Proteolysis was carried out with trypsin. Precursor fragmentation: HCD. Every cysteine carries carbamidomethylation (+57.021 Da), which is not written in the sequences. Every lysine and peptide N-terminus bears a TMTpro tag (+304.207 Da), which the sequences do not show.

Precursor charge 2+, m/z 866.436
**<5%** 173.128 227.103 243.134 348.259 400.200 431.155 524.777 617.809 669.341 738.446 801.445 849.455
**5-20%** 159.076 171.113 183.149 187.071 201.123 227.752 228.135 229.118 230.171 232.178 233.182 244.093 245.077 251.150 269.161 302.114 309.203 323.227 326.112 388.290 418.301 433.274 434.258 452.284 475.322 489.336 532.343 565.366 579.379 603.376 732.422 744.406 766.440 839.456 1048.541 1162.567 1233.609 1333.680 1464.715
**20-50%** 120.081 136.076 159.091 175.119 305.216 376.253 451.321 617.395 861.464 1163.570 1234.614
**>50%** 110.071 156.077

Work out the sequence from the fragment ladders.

The precursor ion (m/z 866.436, charge 2+) has a neutral mass of 1730.857 Da.

y series, C-terminal residue first, counted from water plus a proton (19.018):
y1 156.077: +137.059 = H
y2 269.161: +113.084 = L/I
y3 400.200: +131.039 = M
Between the last y ion and the whole peptide (MH+): 1331.66 = unidentified residues

b ladder from the N-terminus, baseline proton = 1.007:
b1 376.253: +375.246 = A with the terminal +304.21
b2 489.336: +113.083 = L/I
b3 617.395: +128.059 = Q
b4 732.422: +115.027 = D
b5 861.464: +129.042 = E
b7 1162.567: +301.103 = a gap, perhaps D + W
b8 1233.609: +71.042 = A

Between the cleavages of b 1233.609 and y 400.200, by the precursor mass: 99.06 = V

Partial sequence: ALQDE<gap 301.103>AVMLH. L stands for leucine or isoleucine, which have the same mass.

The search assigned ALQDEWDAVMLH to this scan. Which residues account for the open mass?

301.103: WD, 301.106 by calculation
Whole peptide: calculated 1730.862 Da, measured 1730.857.

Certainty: 0.99
Fragment matches:
156.077  y1
269.161  y2
400.200  y3
376.253  b1
489.336  b2
617.395  b3
732.422  b4
861.464  b5
1162.567  b7
1233.609  b8
251.150  y2-H2O
348.259  a1
159.076  int(DA-CO)
171.113  int(AV)
187.071  int(DA)
244.093  int(QD)
245.077  int(DE)
302.114  int(WD)
431.155  int(DEW)
110.071  immonium H
159.091  immonium W
305.216  intact tag